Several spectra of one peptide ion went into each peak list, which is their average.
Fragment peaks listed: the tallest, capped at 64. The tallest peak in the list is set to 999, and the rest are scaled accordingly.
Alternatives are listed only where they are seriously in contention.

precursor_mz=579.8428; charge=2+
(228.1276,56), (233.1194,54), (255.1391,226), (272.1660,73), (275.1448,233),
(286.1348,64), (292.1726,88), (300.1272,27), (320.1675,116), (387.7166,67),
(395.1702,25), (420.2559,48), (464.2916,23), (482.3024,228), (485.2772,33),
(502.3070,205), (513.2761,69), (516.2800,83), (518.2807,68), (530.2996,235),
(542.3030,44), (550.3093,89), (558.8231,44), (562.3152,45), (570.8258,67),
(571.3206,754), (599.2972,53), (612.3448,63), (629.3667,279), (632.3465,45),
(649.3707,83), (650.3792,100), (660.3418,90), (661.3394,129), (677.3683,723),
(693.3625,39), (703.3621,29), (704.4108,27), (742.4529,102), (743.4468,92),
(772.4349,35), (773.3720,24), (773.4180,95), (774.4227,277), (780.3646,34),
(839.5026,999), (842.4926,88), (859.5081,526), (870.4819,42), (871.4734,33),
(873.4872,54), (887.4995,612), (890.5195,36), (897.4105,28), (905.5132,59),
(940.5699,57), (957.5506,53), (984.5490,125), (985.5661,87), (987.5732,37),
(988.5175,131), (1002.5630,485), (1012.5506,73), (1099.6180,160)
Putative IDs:
1. RYPIFPIPR (almost certain, 99%)
Mods: none | Calculated mass: 1157.6709 Da | Matched intensity: 75%
Explained peaks:
255.1391: y2-NH3
272.1660: y2
292.1726: a2
320.1675: b2
387.7166: b6^2
420.2559: y7^2
464.2916: y4-H2O
482.3024: y4
502.3070: a4
513.2761: b4-NH3
530.2996: b4
570.8258: parent-H2O^2
571.3206: parent-NH3^2
612.3448: y5-NH3
629.3667: y5
649.3707: a5
660.3418: b5-NH3
677.3683: b5
742.4529: y6
743.4468: y6 isotope
774.4227: b6
839.5026: y7
859.5081: a7
870.4819: b7-NH3
871.4734: b7-NH3 isotope
887.4995: b7
984.5490: b8
985.5661: b8 isotope
1002.5630: y8

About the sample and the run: The material is from Zea mays. These are CID spectra.